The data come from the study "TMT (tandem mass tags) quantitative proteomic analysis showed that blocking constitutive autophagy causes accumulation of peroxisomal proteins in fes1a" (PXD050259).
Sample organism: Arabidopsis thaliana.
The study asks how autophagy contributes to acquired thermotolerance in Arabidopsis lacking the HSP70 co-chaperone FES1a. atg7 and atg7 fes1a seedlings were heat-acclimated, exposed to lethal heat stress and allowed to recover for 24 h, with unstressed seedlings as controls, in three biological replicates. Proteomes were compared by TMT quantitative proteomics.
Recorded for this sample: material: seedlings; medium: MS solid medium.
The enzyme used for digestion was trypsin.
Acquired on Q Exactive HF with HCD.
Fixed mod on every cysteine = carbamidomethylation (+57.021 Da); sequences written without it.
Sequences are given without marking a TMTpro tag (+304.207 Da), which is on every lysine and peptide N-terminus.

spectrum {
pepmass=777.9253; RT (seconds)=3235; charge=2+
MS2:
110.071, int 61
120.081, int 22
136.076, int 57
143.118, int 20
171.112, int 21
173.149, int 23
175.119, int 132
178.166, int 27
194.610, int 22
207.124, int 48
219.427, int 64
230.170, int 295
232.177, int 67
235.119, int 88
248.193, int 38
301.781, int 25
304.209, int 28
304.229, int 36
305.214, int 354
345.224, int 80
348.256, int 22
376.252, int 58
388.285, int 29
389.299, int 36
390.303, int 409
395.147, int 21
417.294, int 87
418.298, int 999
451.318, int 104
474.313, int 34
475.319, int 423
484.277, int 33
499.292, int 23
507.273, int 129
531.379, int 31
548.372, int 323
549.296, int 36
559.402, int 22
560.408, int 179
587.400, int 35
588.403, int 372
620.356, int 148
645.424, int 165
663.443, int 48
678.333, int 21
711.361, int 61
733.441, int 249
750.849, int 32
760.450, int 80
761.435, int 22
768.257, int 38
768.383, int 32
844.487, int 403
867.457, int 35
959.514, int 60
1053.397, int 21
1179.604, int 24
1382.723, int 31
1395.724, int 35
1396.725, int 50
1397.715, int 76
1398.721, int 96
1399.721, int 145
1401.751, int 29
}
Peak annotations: Imm-Y 136.076, y1 175.119, whole tag 305.214, y3 345.224, a1 348.256, b1 376.252, b4 711.361, b5 768.383, y8 844.487, b6 867.457, y9 959.514, y11 1179.604
Proposed sequence: AGYN[Deamidated]GVITEAVR, 80%